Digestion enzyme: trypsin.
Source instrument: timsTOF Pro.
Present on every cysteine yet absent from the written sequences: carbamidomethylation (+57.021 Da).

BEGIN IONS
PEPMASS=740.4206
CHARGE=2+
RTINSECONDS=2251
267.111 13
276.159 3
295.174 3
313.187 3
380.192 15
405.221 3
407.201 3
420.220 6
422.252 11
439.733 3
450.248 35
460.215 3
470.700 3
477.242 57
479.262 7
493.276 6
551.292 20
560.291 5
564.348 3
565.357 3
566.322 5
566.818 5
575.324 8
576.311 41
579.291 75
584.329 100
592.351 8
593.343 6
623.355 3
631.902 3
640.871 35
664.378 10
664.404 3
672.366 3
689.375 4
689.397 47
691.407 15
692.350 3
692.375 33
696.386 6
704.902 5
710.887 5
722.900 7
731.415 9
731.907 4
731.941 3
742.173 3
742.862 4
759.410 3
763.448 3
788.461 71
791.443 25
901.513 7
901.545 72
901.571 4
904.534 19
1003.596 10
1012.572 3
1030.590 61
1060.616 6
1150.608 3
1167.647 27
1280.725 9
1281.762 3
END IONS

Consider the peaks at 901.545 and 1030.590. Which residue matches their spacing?
Difference 129.045, in line with glutamate (E) (residue mass 129.043).

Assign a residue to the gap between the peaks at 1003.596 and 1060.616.
A residue mass of 57.021, that of glycine (G), matches the observed gap of 57.020.

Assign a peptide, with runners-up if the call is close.
* AQIHEIVLVGGSTR | near certain, 99%

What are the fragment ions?
267.111 (int HE), 295.174 (b3-H2O), 313.187 (b3), 380.192 (int IHE), 420.220 (y4), 422.252 (a4), 450.248 (b4), 460.215 (y5-NH3), 477.242 (y5), 479.262 (int HEIV), 493.276 (int IHEI), 551.292 (a5), 575.324 (y11-H2O 2+), 576.311 (y6), 579.291 (b5), 584.329 (y11 2+), 640.871 (y12 2+), 664.378 (a6), 672.366 (y7-NH3), 689.397 (y7), 692.375 (b6), 696.386 (y13-NH3 2+), 704.902 (y13 2+), 731.415 (precursor-H2O 2+), 731.907 (precursor-NH3 2+), 763.448 (a7), 788.461 (y8), 791.443 (b7), 901.545 (y9), 904.534 (b8), 1003.596 (b9), 1012.572 (y10-H2O), 1030.590 (y10), 1060.616 (b10), 1167.647 (y11), 1280.725 (y12)